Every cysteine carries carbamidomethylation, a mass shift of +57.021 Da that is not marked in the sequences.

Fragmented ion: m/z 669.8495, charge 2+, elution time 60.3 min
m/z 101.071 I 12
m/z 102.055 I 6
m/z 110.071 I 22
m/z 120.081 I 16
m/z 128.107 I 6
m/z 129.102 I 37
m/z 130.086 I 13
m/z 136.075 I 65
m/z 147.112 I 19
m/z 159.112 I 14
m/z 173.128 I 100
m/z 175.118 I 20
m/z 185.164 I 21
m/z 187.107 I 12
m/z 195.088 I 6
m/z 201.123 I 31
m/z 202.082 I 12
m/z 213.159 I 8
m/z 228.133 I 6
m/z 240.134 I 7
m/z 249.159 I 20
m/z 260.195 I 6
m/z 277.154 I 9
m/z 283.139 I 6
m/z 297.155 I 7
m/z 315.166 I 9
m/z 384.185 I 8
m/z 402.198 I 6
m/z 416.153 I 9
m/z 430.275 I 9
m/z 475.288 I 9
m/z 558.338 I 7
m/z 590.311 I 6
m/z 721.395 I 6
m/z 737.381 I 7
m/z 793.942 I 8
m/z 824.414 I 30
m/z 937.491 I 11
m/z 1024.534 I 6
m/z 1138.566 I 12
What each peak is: 120.081 -> immonium F; 129.102 -> y1-18; 130.086 -> y1-17; 147.112 -> y1; 173.128 -> a2; 201.123 -> b2; 202.082 -> int(NS); 228.133 -> int(IN); 260.195 -> y2; 297.155 -> b3-18; 315.166 -> b3; 384.185 -> b4-18; 402.198 -> b4; 475.288 -> y4; 590.311 -> y5; 737.381 -> y6; 824.414 -> y7; 937.491 -> y8; 1024.534 -> y9; 1138.566 -> y10
Proposed peptide: SINSLSFDNTLK [0.99]
Modified residues: none
Precursor mass error: +1.3 ppm
Bond coverage: 9 of 11
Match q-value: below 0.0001
Organism: Phaeocystis antarctica
Measured neutral mass: 1337.684 Da
Residues whose order the peaks leave open: S1-I2, N9-T10

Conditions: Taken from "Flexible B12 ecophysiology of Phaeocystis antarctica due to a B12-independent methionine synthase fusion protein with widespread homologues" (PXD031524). Origin (species): Phaeocystis antarctica. Digested with trypsin. Measured on Q Exactive.